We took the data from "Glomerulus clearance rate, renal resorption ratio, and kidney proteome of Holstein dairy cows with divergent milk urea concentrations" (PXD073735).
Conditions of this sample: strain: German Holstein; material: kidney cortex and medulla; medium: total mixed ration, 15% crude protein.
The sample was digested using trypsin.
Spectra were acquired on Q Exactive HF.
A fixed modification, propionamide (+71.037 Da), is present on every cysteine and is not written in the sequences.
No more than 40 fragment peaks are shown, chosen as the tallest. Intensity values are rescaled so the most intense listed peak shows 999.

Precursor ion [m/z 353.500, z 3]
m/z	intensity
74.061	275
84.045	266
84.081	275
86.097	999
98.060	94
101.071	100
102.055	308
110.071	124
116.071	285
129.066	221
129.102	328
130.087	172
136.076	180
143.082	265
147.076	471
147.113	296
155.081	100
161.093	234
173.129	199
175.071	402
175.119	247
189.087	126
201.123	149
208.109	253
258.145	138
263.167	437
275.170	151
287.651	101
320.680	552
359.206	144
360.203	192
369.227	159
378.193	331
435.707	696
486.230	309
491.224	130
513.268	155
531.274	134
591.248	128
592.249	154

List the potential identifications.
STDDDRPPR (firm, 99%)

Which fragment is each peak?
74.061 is Imm-T | 161.093 is a2 | 175.119 is y1 | 189.087 is b2 | 263.167 is y4 2+ | 320.680 is y5 2+ | 369.227 is y3 | 378.193 is y6 2+ | 435.707 is y7 2+ | 486.230 is y8 2+

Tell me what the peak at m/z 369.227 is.
Peak m/z 369.227 -> y3: the last 3 residues (PPR), charge 1+.

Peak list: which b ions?
b2.

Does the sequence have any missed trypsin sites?
There are none.